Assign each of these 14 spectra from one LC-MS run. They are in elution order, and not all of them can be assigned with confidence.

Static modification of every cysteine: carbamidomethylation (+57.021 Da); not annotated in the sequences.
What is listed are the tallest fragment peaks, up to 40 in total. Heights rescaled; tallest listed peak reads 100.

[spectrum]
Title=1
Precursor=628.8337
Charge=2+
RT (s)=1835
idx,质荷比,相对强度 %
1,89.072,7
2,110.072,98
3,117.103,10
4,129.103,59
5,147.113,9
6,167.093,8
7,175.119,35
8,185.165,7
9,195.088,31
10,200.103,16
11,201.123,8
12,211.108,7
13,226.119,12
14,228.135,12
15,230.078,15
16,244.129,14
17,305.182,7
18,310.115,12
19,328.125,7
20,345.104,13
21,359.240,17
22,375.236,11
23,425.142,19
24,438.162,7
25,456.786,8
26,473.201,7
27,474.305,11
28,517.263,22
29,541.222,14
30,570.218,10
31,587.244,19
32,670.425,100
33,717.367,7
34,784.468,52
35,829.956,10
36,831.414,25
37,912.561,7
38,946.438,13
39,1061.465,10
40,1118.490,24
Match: DNDKNPVVSLR
How sure: 99%
PTMs: none
Theoretical neutral mass: 1255.6521 Da
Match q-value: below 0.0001
Peaks accounted for: 175.119 (y1) | 375.236 (y3) | 474.305 (y4) | 670.425 (y6) | 784.468 (y7) | 912.561 (y8) | 456.786 (y8++) | 230.078 (b2) | 345.104 (b3) | 473.201 (b4) | 587.244 (b5) | 570.218 (b5-NH3)

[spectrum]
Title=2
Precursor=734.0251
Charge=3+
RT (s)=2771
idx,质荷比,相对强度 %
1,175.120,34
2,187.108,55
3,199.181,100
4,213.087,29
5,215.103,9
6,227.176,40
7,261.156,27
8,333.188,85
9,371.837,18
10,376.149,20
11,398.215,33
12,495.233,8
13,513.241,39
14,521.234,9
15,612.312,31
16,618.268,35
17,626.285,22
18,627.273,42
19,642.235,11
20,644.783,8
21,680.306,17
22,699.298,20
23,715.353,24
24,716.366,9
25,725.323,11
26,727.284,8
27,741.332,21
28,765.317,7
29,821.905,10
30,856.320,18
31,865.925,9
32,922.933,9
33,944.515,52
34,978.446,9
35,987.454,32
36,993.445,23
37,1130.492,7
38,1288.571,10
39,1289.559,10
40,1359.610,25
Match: ILEDSGLIAGTHYDTQSSHR
How sure: 90%
PTMs: none
Theoretical neutral mass: 2199.0556 Da
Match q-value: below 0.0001
Peaks accounted for: 175.120 (y1) | 715.353 (y6) | 993.445 (y8) | 1130.492 (y9) | 1288.571 (y11) | 644.783 (y11++) | 1359.610 (y12) | 680.306 (y12++) | 821.905 (y15++) | 922.933 (y17++) | 987.454 (y18++) | 227.176 (b2) | 978.446 (y18-H2O++) | 199.181 (a2)

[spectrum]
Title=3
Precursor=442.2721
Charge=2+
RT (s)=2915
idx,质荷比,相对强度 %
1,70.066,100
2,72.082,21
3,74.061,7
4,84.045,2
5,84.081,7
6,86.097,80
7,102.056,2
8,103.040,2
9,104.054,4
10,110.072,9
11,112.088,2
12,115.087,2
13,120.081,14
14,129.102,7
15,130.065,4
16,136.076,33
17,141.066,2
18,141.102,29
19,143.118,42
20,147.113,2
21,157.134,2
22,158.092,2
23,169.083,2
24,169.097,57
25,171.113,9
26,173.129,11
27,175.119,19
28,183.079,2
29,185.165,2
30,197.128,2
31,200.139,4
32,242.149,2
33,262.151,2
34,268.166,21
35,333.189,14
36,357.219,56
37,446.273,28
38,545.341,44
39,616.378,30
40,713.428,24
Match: GLPAVIASR
How sure: 99%
PTMs: none
Theoretical neutral mass: 882.5287 Da
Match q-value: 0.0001
Peaks accounted for: 175.119 (y1) | 262.151 (y2) | 333.189 (y3) | 446.273 (y4) | 545.341 (y5) | 616.378 (y6) | 713.428 (y7) | 357.219 (y7++) | 171.113 (b2) | 268.166 (b3) | 158.092 (y1-NH3) | 143.118 (a2) | 141.102 (internal-PA-CO) | 169.097 (internal-PA) | 70.066 (P immonium) | 72.082 (V immonium) | 86.097 (L/I immonium) | 112.088 (R-NH3 immonium)

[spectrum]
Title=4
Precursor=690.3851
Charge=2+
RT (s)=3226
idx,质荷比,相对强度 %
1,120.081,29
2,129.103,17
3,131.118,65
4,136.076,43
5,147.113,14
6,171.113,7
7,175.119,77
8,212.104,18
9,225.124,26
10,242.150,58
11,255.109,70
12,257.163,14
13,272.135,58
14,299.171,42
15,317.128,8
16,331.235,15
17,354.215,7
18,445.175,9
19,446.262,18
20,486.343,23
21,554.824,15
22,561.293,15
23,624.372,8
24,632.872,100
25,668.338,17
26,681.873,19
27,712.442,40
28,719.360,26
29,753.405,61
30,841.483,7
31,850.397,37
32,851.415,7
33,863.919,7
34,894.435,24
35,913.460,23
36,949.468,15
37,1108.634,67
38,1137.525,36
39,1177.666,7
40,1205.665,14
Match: DRPGIEPELVVR
How sure: 99%
PTMs: none
Theoretical neutral mass: 1378.7569 Da
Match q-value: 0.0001
Peaks accounted for: 175.119 (y1) | 486.343 (y4) | 712.442 (y6) | 841.483 (y7) | 1108.634 (y10) | 554.824 (y10++) | 632.872 (y11++) | 272.135 (b2) | 668.338 (b6) | 894.435 (b8) | 1205.665 (b11) | 257.163 (y2-NH3) | 255.109 (b2-NH3) | 1177.666 (a11) | 681.873 (p-NH3++) | 171.113 (internal-GI)

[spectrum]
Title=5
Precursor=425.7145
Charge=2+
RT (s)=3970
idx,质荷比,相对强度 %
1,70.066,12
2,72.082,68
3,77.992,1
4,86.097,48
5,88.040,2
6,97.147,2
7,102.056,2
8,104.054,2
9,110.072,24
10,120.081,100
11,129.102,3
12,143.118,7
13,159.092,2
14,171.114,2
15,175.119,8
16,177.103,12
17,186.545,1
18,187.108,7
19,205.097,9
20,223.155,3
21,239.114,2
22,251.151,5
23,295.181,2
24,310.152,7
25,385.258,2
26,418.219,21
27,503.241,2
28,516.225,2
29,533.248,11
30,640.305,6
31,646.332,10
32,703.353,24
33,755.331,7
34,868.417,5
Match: FGLDGWR
How sure: 99%
PTMs: none
Theoretical neutral mass: 849.4133 Da
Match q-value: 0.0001
Peaks accounted for: 175.119 (y1) | 418.219 (y3) | 533.248 (y4) | 646.332 (y5) | 703.353 (y6) | 205.097 (b2) | 516.225 (y4-NH3) | 177.103 (a2) | 143.118 (internal-GL-CO) | 171.114 (internal-GL) | 86.097 (L/I immonium) | 88.040 (D immonium) | 120.081 (F immonium) | 159.092 (W immonium)

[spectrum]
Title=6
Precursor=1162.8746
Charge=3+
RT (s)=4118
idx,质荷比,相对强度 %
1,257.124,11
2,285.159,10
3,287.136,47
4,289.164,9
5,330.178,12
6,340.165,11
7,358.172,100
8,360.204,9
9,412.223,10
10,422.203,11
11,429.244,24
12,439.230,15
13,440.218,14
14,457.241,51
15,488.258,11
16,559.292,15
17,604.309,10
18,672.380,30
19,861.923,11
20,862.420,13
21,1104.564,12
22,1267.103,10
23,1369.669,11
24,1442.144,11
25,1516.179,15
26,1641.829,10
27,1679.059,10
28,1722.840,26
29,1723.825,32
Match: TANAVFGNDGNLDDSATTPGQAHQAVM[Oxidation]DLAQANR
How sure: 90%
PTMs: oxidation on M27
Theoretical neutral mass: 3485.5866 Da
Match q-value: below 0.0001
Peaks accounted for: 289.164 (y2) | 360.204 (y3) | 488.258 (y4) | 559.292 (y5) | 672.380 (y6) | 1369.669 (y12) | 1722.840 (y16) | 861.923 (y16++) | 1442.144 (y28++) | 287.136 (b3) | 358.172 (b4) | 457.241 (b5) | 604.309 (b6) | 340.165 (b4-H2O) | 439.230 (b5-H2O) | 440.218 (b5-NH3) | 330.178 (a4) | 429.244 (a5) | 257.124 (internal-ANA) | 285.159 (internal-NAV) | 862.420 (y16++ iso1)

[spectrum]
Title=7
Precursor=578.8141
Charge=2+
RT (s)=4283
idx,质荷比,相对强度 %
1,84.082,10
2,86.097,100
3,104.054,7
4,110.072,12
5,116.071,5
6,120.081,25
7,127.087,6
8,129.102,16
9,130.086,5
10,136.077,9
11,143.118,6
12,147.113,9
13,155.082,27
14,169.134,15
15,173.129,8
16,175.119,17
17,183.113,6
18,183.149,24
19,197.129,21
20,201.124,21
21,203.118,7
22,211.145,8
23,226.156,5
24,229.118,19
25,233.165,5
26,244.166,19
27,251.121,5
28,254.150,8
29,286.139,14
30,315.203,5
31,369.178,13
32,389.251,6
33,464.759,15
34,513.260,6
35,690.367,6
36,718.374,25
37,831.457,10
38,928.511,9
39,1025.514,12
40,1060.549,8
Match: IDPLDVDTLR
How sure: 99%
PTMs: none
Theoretical neutral mass: 1155.6136 Da
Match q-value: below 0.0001
Peaks accounted for: 175.119 (y1) | 389.251 (y3) | 718.374 (y6) | 831.457 (y7) | 928.511 (y8) | 464.759 (y8++) | 229.118 (b2) | 201.124 (a2) | 183.149 (internal-PL-CO) | 211.145 (internal-PL) | 86.097 (L/I immonium)

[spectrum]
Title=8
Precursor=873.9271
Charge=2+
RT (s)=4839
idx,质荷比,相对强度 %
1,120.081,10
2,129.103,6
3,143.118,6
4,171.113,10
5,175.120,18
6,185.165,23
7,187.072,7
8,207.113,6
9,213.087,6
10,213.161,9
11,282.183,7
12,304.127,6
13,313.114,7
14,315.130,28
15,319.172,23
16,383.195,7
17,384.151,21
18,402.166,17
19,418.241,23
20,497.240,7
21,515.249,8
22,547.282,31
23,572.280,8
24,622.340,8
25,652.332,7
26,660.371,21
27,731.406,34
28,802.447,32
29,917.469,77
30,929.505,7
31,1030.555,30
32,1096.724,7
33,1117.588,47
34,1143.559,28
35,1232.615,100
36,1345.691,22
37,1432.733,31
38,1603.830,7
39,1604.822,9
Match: ADQSLDSLDAALEVGSR
How sure: 99%
PTMs: none
Theoretical neutral mass: 1745.8432 Da
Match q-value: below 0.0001
Peaks accounted for: 175.120 (y1) | 319.172 (y3) | 418.241 (y4) | 547.282 (y5) | 660.371 (y6) | 731.406 (y7) | 802.447 (y8) | 917.469 (y9) | 1030.555 (y10) | 1117.588 (y11) | 1232.615 (y12) | 1345.691 (y13) | 1432.733 (y14) | 187.072 (b2) | 315.130 (b3) | 402.166 (b4) | 515.249 (b5) | 384.151 (b4-H2O) | 497.240 (b5-H2O)

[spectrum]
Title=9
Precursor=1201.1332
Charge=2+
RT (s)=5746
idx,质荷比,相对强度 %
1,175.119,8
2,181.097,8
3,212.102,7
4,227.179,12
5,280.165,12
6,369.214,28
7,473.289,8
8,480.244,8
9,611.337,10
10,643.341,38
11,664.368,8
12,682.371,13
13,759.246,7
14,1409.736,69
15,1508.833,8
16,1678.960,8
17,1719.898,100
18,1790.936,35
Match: LAEPTVAPNVPVEQALEPIEER
How sure: 60%
Peaks accounted for: 175.119 (y1) | 643.341 (y5) | 1409.736 (y12) | 1719.898 (y15) | 1790.936 (y16) | 611.337 (b6) | 682.371 (b7) | 664.368 (b7-H2O) | 212.102 (internal-PN) | 369.214 (internal-PTVA)

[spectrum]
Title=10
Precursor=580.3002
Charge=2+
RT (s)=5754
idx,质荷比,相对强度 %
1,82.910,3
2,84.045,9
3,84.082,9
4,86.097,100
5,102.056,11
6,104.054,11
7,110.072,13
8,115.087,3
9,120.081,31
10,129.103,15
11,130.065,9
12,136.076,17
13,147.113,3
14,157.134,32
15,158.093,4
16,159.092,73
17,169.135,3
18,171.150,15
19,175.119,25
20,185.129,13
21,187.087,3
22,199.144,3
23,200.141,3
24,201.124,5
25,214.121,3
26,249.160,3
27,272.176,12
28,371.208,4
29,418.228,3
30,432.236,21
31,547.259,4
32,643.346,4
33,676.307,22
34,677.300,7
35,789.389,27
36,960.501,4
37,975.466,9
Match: ALWLEDWAR
How sure: 99%
PTMs: none
Theoretical neutral mass: 1158.5822 Da
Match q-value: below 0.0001
Peaks accounted for: 175.119 (y1) | 432.236 (y3) | 547.259 (y4) | 676.307 (y5) | 789.389 (y6) | 975.466 (y7) | 185.129 (b2) | 371.208 (b3) | 158.093 (y1-NH3) | 157.134 (a2) | 84.045 (E-H2O immonium) | 86.097 (L/I immonium) | 102.056 (E immonium) | 159.092 (W immonium)

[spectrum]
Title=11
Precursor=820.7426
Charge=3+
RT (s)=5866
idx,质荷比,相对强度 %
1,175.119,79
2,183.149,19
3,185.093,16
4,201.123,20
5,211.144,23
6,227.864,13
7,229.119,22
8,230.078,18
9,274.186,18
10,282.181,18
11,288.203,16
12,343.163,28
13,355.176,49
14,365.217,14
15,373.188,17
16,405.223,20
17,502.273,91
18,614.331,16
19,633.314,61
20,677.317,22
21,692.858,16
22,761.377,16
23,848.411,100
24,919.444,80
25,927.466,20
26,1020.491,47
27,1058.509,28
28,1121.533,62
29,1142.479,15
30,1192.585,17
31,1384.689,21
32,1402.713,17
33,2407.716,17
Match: WSVLGAGGAQMPLATTASQMGGNVR
How sure: 99%
PTMs: none
Theoretical neutral mass: 2459.2049 Da
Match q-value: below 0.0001
Peaks accounted for: 175.119 (y1) | 274.186 (y2) | 502.273 (y5) | 633.314 (y6) | 761.377 (y7) | 848.411 (y8) | 919.444 (y9) | 1020.491 (y10) | 1121.533 (y11) | 1192.585 (y12) | 1402.713 (y14) | 373.188 (b3) | 614.331 (b6) | 927.466 (b10) | 1058.509 (b11) | 692.858 (y14-H2O++) | 355.176 (b3-H2O) | 183.149 (internal-PL-CO) | 211.144 (internal-PL) | 282.181 (internal-PLA)

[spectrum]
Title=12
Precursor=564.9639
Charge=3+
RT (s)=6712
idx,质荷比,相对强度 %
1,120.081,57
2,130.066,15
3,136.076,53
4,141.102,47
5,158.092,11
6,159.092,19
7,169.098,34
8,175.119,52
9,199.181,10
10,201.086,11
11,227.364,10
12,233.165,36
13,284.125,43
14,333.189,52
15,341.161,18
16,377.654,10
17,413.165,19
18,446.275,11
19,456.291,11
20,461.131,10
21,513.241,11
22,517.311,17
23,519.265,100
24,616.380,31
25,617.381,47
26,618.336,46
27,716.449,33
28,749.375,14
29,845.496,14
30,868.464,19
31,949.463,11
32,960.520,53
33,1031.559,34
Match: ILGPSIYAEMVWSAR
How sure: 90%
PTMs: none
Theoretical neutral mass: 1691.8705 Da
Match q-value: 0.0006
Peaks accounted for: 175.119 (y1) | 333.189 (y3) | 519.265 (y4) | 618.336 (y5) | 749.375 (y6) | 949.463 (y8) | 158.092 (y1-NH3) | 199.181 (a2) | 136.076 (Y immonium) | 159.092 (W immonium)

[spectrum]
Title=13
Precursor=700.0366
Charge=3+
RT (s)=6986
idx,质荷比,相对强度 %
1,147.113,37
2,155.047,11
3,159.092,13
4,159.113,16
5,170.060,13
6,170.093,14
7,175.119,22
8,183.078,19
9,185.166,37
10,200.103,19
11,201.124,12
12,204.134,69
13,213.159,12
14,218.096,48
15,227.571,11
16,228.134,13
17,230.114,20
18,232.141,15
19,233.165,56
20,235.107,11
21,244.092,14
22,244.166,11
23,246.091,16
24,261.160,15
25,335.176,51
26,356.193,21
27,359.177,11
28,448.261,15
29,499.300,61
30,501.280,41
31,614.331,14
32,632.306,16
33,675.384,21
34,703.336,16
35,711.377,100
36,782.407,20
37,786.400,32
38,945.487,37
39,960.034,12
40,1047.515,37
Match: AGVAMVGIAQALAYAPDLPNR
How sure: 90%
PTMs: none
Theoretical neutral mass: 2097.1041 Da
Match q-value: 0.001
Peaks accounted for: 175.119 (y1) | 499.300 (y4) | 614.331 (y5) | 711.377 (y6) | 356.193 (y6++) | 782.407 (y7) | 945.487 (y8) | 228.134 (b3) | 359.177 (internal-GVAM)
Probable second peptide in the scan: LFTQLTFTVDQENLLMGK, 3+, precursor 700.03. Ions: 147.113 (y1) | 204.134 (y2) | 261.160 (b2) | 335.176 (y3) | 448.261 (y4) | 675.384 (y6) | 1047.515 (y9)

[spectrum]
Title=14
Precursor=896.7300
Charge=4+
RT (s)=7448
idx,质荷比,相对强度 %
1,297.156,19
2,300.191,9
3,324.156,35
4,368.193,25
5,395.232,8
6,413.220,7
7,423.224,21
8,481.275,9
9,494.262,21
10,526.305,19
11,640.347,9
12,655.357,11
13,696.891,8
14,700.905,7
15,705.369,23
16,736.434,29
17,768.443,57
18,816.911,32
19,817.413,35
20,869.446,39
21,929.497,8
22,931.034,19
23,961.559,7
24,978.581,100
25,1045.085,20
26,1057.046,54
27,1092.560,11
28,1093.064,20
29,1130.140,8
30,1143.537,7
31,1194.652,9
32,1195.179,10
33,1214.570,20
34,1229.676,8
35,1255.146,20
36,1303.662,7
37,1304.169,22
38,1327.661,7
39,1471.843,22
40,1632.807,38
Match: KNPPFALPLPPEVAPAQALPHALAQAGHLMAMER
How sure: 90%
PTMs: none
Theoretical neutral mass: 3582.8956 Da
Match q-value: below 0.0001
Peaks accounted for: 1143.537 (y10) | 1214.570 (y11) | 1327.661 (y12) | 1632.807 (y15) | 816.911 (y15++) | 1057.046 (y20++) | 1092.560 (y21++) | 1255.146 (y24++) | 1303.662 (y25++) | 869.446 (y25+++) | 655.357 (b6) | 768.443 (b7) | 978.581 (b9) | 700.905 (b13++) | 1471.843 (b14) | 961.559 (b9-NH3) | 481.275 (b9-NH3++) | 297.156 (internal-PAQ) | 324.156 (internal-PPE) | 368.193 (internal-APAQ) | 413.220 (internal-PPFA) | 423.224 (internal-PPEV) | 494.262 (internal-PPEVA) | 526.305 (internal-PPFAL) | 817.413 (y15++ iso1) | 1093.064 (y21++ iso1)

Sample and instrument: The sample was taken from Paracoccus denitrificans PD1222. The sample: strain: PD1222; material: cells; time: mid-exponential phase; extract: SDS lysate, tryptic peptides (SP3). Enzymatic digestion was performed using trypsin. Instrument = Q Exactive.